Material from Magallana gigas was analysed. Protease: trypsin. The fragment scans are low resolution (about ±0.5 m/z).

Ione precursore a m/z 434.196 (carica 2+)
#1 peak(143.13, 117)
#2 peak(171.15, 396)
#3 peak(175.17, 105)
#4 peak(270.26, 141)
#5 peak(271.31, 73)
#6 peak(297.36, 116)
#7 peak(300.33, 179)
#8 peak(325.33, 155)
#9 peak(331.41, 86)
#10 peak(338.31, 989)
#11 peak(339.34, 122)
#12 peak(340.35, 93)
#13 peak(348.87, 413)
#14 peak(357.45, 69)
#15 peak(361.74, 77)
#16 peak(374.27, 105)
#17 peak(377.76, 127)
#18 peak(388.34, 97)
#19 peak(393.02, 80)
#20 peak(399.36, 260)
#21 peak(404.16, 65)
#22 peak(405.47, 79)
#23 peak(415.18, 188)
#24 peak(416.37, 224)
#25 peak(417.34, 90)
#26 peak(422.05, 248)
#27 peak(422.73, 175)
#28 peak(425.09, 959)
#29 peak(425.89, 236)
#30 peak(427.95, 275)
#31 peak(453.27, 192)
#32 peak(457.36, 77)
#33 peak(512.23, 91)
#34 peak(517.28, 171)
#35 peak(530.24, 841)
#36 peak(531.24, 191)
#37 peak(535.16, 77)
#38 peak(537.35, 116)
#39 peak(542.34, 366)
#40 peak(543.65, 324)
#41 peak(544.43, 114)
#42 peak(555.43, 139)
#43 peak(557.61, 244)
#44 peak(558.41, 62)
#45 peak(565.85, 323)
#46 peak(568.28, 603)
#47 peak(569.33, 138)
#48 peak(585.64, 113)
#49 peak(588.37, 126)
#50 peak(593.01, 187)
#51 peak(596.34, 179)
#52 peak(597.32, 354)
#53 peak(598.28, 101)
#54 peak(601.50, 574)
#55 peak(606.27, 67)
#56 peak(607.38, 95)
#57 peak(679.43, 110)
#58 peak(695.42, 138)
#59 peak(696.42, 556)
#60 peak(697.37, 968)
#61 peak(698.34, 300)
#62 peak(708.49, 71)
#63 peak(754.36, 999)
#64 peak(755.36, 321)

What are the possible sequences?
LGEDDYR - confident

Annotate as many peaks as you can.
| m/z | ion |
|---|---|
| 754.36 | y6 |
| 338.31 | y2 |
| 697.37 | y5 |
| 425.09 | p-H2O²⁺ |
| 530.24 | b5 |
| 568.28 | y4 |
| 171.15 | b2 |
| 755.36 | y6 13C |
| 698.34 | y5 13C |
| 453.27 | y3 |
| 531.24 | b5 13C |
| 415.18 | b4 |
| 300.33 | b3 |
| 569.33 | y4 13C |
| 377.76 | y6²⁺ |
| 143.13 | a2 |
| 175.17 | y1 |
| 512.23 | b5-H2O |

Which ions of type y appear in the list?
y1, y2, y3, y4, y5 and y6.

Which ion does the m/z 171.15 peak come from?
The peak at m/z 171.15 is b2: the first 2 residues (LG), charge 1+.

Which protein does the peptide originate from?
28S ribosomal protein S18c, mitochondrial (A0A8W8IPR2), residues 72 to 78 (shared; other genes: 1).

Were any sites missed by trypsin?
Missed sites: 0.